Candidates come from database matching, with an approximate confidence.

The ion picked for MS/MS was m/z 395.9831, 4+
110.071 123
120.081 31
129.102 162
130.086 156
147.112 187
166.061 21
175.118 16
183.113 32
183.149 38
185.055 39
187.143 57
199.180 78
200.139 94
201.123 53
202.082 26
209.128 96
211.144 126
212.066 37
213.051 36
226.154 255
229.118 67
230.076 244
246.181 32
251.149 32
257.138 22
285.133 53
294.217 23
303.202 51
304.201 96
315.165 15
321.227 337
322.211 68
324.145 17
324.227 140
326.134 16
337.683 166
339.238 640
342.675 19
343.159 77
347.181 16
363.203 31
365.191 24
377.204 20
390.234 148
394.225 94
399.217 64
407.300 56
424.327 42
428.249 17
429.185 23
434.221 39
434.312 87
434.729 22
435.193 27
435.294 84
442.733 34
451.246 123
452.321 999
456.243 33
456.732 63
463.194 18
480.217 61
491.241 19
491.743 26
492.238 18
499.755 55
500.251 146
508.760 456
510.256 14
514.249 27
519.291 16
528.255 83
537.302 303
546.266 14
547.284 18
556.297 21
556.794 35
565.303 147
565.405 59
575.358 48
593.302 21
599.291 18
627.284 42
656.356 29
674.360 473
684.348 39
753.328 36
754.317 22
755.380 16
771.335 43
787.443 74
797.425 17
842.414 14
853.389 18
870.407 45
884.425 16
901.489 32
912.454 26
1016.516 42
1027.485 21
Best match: KPLLLDNIHFSGVK
Posterior probability: 0.99
Next best: -
Modified residues: none | Elemental formula: C74H121N19O19 | Calculated monoisotopic mass: 1579.9086 Da | Intensity explained: 81% | From protein: Interleukin-1 receptor type 1 (IL1R1, P14778) | Stretches of unproven order: K1-P2
Annotation:
m/z 110.071: imm H
m/z 120.081: imm F
m/z 129.102: y1-H2O
m/z 130.086: y1-NH3
m/z 147.112: y1
m/z 183.149: PL-CO internal
m/z 201.123: LD-CO internal
m/z 202.082: DN-CO internal
m/z 209.128: b2-NH3
m/z 211.144: PL internal
m/z 226.154: b2
m/z 229.118: LD internal
m/z 230.076: DN internal
m/z 246.181: y2
m/z 251.149: IH internal
m/z 257.138: HF-CO internal
m/z 285.133: HF internal
m/z 303.202: y3
m/z 321.227: b3-H2O
m/z 322.211: b3-NH3
m/z 324.227: PLL internal
m/z 337.683: y6²⁺
m/z 339.238: b3
m/z 343.159: LDN internal
m/z 365.191: NIH internal
m/z 377.204: y10³⁺
m/z 390.234: y4
m/z 394.225: y7²⁺
m/z 424.327: a4
m/z 429.185: HFSG internal
m/z 434.312: b4-H2O
m/z 435.294: b4-NH3
m/z 442.733: y8-NH3²⁺
m/z 451.246: y8²⁺
m/z 452.321: b4
m/z 456.243: LLDN internal
m/z 480.217: DNIH internal
m/z 499.755: y9-H2O²⁺
m/z 500.251: y9-NH3²⁺
m/z 508.760: y9²⁺
m/z 519.291: y5-H2O
m/z 537.302: y5
m/z 556.297: y10-H2O²⁺
m/z 556.794: y10-NH3²⁺
m/z 565.303: y10²⁺
m/z 565.405: b5
m/z 656.356: y6-H2O
m/z 674.360: y6
m/z 787.443: y7
m/z 901.489: y8
m/z 1016.516: y9

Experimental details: The sample derives from Homo sapiens. Dissociation method: HCD.